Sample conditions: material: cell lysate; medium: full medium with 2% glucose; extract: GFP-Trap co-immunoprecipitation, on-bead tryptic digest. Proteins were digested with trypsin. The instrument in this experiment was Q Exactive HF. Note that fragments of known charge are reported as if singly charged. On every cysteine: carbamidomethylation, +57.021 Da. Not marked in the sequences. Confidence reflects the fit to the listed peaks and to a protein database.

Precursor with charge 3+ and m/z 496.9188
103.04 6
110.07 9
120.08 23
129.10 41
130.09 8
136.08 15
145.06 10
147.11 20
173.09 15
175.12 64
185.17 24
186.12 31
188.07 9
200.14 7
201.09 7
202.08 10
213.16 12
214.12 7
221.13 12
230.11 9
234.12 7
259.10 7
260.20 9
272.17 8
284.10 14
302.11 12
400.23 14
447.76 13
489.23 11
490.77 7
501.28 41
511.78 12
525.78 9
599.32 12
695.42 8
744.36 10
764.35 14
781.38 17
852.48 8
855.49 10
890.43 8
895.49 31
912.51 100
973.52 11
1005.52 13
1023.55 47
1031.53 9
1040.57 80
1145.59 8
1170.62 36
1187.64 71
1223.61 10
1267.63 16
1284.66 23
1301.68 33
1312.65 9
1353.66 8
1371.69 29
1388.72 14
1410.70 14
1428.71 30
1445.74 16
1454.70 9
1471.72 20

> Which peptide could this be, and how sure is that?
(+43.01)-GSNFQGSSRPPRR [85%]

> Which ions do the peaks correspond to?
912.51 = y8, 1040.57 = y9, 1187.64 = y10, 175.12 = y1, 1023.55 = y9-NH3, 1170.62 = y10-NH3, 1301.68 = y11, 895.49 = y8-NH3, 1371.69 = y12-NH3, 1284.66 = y11-NH3, 120.08 = immonium F, 1388.72 = y12, 284.10 = b3-H2O, 447.76 = y8-H2O++, 511.78 = y9-H2O++, 302.11 = b3, 202.08 = int. SN, 145.06 = int. GS, 855.49 = y7, 188.07 = b2

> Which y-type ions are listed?
y1, y7, y8, y9, y10, y11 and y12.

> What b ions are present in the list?
b2 and b3.

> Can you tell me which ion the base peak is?
m/z 912.51 is assigned as y8, that is, the last 8 residues (GSSRPPRR), charge 1+.

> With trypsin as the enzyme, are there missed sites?
1 found, after R12.